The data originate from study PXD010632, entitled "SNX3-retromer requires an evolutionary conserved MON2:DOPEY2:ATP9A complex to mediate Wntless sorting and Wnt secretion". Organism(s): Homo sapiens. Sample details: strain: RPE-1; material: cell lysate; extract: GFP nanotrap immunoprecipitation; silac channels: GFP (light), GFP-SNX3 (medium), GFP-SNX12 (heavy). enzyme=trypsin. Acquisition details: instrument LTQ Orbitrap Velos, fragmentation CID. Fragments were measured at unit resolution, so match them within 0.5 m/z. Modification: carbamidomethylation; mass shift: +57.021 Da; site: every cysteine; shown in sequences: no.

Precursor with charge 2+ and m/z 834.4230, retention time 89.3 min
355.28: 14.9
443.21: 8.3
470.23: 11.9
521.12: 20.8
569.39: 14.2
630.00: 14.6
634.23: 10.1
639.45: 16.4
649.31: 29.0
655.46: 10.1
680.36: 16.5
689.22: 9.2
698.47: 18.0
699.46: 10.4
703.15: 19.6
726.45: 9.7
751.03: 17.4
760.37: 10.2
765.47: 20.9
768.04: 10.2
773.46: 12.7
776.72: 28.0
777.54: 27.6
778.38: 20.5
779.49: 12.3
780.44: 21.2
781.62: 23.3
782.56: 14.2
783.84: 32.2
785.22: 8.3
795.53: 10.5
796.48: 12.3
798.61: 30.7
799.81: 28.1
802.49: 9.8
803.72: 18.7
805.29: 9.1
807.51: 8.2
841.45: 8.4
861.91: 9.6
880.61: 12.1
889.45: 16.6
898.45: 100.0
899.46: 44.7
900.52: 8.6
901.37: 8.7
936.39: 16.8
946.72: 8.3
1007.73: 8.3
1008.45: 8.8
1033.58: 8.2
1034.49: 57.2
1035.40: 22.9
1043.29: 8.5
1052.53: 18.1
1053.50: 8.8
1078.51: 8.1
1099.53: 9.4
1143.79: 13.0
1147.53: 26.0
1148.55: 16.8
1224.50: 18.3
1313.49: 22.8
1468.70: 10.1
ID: DFEELK[Label:13C(6)15N(2)]AEEVDVTK[Label:13C(6)15N(2)]
Probability correct: 99%
Lower-ranked matches: none in contention
Modifications: a heavy SILAC label on K6 and a heavy SILAC label on K14
Intensity explained: 38%
Taxon: Homo sapiens
Precursor neutral mass: 1666.831 Da
Order taken from the database: D1-E4, V12-K14
Peak assignments: 355.28 = y3, 470.23 = y4, 521.12 = b4, 569.39 = y5, 634.23 = b5, 680.36 = y6-H2O, 698.47 = y6, 699.46 = y6 M+1, 841.45 = b7, 898.45 = y8, 899.46 = y8 M+1, 1034.49 = y9, 1035.40 = y9 M+1, 1099.53 = b9, 1147.53 = y10, 1148.55 = y10 M+1, 1313.49 = b11